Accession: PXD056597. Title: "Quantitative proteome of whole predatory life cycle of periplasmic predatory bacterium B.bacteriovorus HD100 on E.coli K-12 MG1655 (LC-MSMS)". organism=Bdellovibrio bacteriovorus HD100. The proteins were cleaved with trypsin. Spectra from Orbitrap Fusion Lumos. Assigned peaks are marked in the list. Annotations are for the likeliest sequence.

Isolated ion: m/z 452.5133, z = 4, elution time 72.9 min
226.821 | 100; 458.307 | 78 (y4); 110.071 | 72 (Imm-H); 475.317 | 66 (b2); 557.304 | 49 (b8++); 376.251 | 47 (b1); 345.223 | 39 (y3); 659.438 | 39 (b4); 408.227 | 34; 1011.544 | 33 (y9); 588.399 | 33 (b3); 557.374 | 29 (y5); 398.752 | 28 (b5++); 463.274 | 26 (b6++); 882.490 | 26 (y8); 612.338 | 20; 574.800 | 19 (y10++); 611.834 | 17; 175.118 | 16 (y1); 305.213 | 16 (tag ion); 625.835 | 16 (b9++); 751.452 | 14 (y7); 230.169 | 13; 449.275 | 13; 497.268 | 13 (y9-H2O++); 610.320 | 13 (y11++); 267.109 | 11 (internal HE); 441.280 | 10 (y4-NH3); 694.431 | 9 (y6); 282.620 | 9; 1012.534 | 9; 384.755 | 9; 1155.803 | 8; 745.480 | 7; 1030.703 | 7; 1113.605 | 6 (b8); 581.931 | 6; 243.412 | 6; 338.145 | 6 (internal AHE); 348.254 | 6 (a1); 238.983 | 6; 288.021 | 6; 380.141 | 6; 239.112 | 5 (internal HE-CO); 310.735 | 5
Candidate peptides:
1. (tmtpro)-AVIAHEMGHVLGLR (confidence 99%)
PTMs: a TMTpro tag on the N-terminus
Elemental formula: C74[13C]7H136N22[15N]2O20S
Calculated mass: 1806.0259 Da
Error: -1.0 ppm
Explained intensity: 72%
Bond coverage: 12 of 13
Protein match: EcxA zinc-binding domain-containing protein (Bd0607, Q6MQ74)
Protein positions: 407-420
Taxon: Bdellovibrio bacteriovorus
Neutral mass: 1806.024 Da
Order not fixed by the main ion series: G12-L13